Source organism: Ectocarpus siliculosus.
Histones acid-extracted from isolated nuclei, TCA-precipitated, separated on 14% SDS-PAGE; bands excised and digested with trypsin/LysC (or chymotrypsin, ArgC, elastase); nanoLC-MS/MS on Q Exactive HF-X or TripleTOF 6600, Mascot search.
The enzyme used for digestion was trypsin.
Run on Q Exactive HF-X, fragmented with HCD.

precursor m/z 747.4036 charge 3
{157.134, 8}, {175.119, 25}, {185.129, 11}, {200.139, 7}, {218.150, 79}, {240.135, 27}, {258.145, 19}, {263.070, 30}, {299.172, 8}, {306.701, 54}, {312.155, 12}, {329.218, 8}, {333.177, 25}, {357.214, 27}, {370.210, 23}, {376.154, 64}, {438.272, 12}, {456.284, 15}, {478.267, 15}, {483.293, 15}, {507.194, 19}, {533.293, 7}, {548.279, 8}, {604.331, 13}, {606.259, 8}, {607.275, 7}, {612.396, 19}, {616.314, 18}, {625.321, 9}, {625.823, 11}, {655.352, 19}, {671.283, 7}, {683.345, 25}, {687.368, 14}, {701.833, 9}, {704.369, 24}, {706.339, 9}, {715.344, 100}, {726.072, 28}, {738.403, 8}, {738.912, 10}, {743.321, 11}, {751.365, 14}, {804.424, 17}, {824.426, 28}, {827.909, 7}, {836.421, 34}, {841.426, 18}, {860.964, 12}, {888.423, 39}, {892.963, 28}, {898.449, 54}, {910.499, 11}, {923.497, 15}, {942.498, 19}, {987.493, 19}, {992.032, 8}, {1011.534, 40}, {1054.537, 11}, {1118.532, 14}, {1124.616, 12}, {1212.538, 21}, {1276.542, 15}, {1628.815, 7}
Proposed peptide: ASVVVIGATNRPNSM[Oxidation]DPALRR 0.90
PTMs: oxidation on M15 | Elemental formula: C93H162N32O30S | Calculated mass: 2239.1855 Da | Mass error: +1.5 ppm | Bond coverage: 6 of 20 | Protein match: Uncharacterized protein (Esi_0010_0010, D8LBW0) | Species: Ectocarpus siliculosus
Fragment annotation: 175.12 -> y1; 240.14 -> b3-H2O; 258.15 -> b3; 306.70 -> y5(2+); 329.22 -> a4; 357.21 -> b4; 438.27 -> b5-H2O; 456.28 -> b5; 612.40 -> y5; 726.07 -> prec-CH4SO(3+); 804.42 -> y15-CH4SO(2+); 827.91 -> y15-NH3(2+); 836.42 -> y15(2+); 860.96 -> y16-CH4SO(2+); 892.96 -> y16(2+); 910.50 -> y17-CH4SO(2+); 942.50 -> y17(2+); 992.03 -> y18(2+); 1011.53 -> y9-CH4SO; 1628.82 -> b16